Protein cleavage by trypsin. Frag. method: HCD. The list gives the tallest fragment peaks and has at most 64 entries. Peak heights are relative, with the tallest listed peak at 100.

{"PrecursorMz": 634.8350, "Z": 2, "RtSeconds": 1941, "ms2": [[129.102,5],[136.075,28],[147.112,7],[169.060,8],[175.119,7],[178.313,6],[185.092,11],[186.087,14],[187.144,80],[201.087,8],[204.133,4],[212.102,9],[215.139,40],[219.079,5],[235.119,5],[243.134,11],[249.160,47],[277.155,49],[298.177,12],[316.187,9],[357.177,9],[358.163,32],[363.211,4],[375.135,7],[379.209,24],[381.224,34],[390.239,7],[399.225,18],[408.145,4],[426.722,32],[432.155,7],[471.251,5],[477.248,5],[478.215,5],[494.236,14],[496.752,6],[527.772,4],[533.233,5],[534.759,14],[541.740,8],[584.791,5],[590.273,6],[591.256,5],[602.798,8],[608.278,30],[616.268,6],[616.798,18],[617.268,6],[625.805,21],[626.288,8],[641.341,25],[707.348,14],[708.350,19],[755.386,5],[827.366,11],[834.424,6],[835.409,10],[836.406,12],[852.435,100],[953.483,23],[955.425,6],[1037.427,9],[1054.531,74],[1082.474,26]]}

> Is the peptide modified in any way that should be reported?
No modification to report.

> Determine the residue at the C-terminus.
K = lysine.

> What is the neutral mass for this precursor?
Mass (neutral) 1267.655 Da, computed as (m/z − 1.00728) × 2.

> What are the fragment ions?
- 147.112: y1 +K
- 381.224: y3 +PH
- 641.341: y5 +PY
- 755.386: y6 +N
- 852.435: y7 +P
- 426.722: y7++
- 953.483: y8 +T
- 477.248: y8++
- 1054.531: y9 +T
- 527.772: y9++
- 215.139: b2 +TL
- 316.187: b3 +T
- 129.102: y1-H2O
- 363.211: y3-H2O
- 835.409: y7-NH3
- 298.177: b3-H2O
- 399.225: b4-H2O
- 708.350: b7-NH3
- 187.144: a2
- 212.102: int(PN)
- 235.119: int(PH)
- 136.075: Imm-Y

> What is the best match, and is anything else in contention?
1. TLTTPNPYPHK	high, 99%

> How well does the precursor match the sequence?
A theoretical m/z of 634.8353 puts the error at -0.5 ppm.